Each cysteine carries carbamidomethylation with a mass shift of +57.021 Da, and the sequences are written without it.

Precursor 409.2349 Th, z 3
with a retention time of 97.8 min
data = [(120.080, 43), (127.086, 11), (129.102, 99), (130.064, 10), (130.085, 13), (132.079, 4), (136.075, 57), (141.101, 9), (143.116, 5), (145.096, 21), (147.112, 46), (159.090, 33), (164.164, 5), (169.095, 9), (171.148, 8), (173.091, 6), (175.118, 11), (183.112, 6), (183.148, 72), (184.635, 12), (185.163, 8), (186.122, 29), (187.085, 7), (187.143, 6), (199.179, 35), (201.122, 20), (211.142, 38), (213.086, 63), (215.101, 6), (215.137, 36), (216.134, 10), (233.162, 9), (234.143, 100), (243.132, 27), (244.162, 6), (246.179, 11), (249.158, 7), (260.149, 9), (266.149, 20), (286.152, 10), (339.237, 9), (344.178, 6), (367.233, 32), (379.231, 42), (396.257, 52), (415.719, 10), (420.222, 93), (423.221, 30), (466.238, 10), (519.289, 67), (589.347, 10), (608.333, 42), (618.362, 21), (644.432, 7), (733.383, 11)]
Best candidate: GKPIPDVVWSK - almost certain, 99%
Modified residues: none; Share of listed intensity explained: 68%; Bonds covered: 8 of 10; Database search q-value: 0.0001; Organism: Homo sapiens; Residues the ladder does not order: G1-K2, P3-I4
Annotated peaks:
mz,ion
129.102,y_1-H2O
130.085,y_1-NH3
147.112,y_1
159.090,Imm-W
169.095,b_2-NH3
183.148,internal PI-CO
186.122,b_2
211.142,internal PI
213.086,internal PD
215.101,internal DV
216.134,y_2-H2O
234.143,y_2
260.149,y_4++
266.149,b_3-NH3
286.152,internal VW
339.237,internal KPI
379.231,b_4-NH3
396.257,b_4
415.719,y_7++
420.222,y_3
423.221,internal PIPD
519.289,y_4
608.333,b_6
618.362,y_5
733.383,y_6

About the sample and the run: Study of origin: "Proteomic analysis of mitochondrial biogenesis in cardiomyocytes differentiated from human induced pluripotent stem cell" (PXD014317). The study's record names Homo sapiens and Mus musculus. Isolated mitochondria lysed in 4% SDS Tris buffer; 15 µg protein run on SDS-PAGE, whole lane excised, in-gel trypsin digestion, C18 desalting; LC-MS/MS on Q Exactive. The sample: material: iPSC-derived cardiomyocytes; time: day 115 of differentiation; extract: mitochondria-enriched protein extract. For digestion, trypsin was used. Mass spectrometer: Q Exactive.